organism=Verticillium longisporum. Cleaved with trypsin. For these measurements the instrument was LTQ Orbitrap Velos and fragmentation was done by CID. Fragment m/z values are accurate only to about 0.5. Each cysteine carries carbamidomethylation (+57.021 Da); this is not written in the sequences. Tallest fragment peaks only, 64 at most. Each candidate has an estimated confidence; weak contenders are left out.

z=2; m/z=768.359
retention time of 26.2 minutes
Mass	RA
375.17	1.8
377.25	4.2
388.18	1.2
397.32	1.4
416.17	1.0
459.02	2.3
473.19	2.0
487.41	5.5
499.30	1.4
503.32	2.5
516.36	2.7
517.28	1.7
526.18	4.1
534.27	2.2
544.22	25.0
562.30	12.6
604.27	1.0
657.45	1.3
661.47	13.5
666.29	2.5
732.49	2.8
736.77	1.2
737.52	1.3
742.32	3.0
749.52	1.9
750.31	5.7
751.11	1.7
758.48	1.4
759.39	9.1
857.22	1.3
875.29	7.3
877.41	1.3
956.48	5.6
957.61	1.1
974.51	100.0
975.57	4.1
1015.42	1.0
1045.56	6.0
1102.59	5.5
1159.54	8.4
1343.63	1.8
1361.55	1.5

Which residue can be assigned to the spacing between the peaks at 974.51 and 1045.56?
Measured gap 71.05 versus residue mass 71.04: a match to alanine (A).

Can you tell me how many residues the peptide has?
It contains 16 residues.

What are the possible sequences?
{"FGGDGGAPTDGTQSLR": "secure"}

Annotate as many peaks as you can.
b4 at 377.25 | y4 at 503.32 | a7 at 534.27 | b7-H2O at 544.22 | b7 at 562.30 | y6 at 661.47 | y14^2 at 666.29 | a9 at 732.49 | b9-H2O at 742.32 | b10 at 875.29 | y9-H2O at 956.48 | y9-H2O M+1 at 957.61 | y9 at 974.51 | y9 M+1 at 975.57 | y10 at 1045.56 | y11 at 1102.59 | y12 at 1159.54

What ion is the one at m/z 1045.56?
The identity of the m/z 1045.56 peak is y10: the last 10 residues (APTDGTQSLR), charge 1+.

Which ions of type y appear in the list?
y4, y6, y9, y10, y11, y12 and y14.

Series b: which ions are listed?
b4, b7 and b10.

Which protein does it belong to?
Uncharacterized protein (BN1708_012114, A0A0G4MXF7), residues 65 to 80.